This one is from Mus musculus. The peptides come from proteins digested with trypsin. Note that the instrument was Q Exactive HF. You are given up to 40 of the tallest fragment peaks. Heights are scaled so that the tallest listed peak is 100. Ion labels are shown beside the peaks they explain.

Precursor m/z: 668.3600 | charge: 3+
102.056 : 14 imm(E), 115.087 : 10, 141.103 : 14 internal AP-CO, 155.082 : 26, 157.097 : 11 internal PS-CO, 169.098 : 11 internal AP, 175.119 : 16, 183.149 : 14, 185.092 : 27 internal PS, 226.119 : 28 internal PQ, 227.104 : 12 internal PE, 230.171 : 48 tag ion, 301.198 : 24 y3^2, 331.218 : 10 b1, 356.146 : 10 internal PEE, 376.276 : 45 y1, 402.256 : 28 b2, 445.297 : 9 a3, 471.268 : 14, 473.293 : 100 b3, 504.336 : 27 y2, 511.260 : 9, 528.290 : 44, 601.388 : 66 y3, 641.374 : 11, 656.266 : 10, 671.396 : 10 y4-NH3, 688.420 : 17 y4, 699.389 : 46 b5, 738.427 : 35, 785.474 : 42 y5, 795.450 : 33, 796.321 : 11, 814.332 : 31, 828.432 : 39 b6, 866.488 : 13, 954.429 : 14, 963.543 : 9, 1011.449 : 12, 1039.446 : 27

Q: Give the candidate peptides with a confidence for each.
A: (tmt)-TAAPEETSTTPSPQK(tmt)
Certainty: 0.90

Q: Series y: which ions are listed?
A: y1, y2, y3, y4 and y5.

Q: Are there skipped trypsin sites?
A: No missed cleavages.

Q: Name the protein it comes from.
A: Nascent polypeptide-associated complex subunit alpha, muscle-specific form (Naca, P70670), residues 1292 to 1306.

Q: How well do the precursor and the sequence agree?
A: The deviation from the calculated m/z of 668.3614 is -2.1 ppm.